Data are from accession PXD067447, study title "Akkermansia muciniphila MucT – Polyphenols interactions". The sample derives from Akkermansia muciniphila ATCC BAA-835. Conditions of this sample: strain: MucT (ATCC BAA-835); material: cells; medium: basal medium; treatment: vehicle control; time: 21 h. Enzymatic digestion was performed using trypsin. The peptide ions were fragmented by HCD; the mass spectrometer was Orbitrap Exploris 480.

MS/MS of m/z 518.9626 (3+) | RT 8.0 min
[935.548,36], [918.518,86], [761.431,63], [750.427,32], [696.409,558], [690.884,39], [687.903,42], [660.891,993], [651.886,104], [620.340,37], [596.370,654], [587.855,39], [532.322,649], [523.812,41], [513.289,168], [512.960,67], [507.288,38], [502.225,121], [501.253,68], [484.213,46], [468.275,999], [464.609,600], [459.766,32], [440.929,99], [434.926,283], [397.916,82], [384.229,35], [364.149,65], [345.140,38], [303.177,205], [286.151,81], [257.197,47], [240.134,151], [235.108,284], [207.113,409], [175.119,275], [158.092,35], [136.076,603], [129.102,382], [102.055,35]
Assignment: YAEKKPAPRPLER
Confidence in the match: 99%
Elemental formula: C70H115N21O19 | Calculated mass: 1553.8678 Da | Precursor error: -1.2 ppm | Share of listed intensity explained: 84% | Cleavages seen: 7 of 12 | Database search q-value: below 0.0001 | Source protein: Thioredoxin domain (Amuc_1967, B2UNR4) | Location: 30-42 | Taxon: Akkermansia muciniphila
Matched peaks:
* 102.055 = imm E
* 136.076 = imm Y
* 158.092 = y1-17
* 175.119 = y1
* 207.113 = a2
* 235.108 = b2
* 257.197 = int. KK
* 286.151 = y2-18
* 364.149 = b3
* 384.229 = y6^2
* 397.916 = y10^3
* 440.929 = y11^3
* 459.766 = y8-17^2
* 464.609 = y12^3
* 468.275 = y8^2
* 512.960 = parent-18^3
* 513.289 = parent-17^3
* 523.812 = y9-17^2
* 532.322 = y9^2
* 587.855 = y10-17^2
* 596.370 = y10^2
* 620.340 = b5
* 651.886 = y11-18^2
* 660.891 = y11^2
* 687.903 = y12-17^2
* 690.884 = b12^2
* 696.409 = y12^2
* 750.427 = y6-17
* 918.518 = y8-17
* 935.548 = y8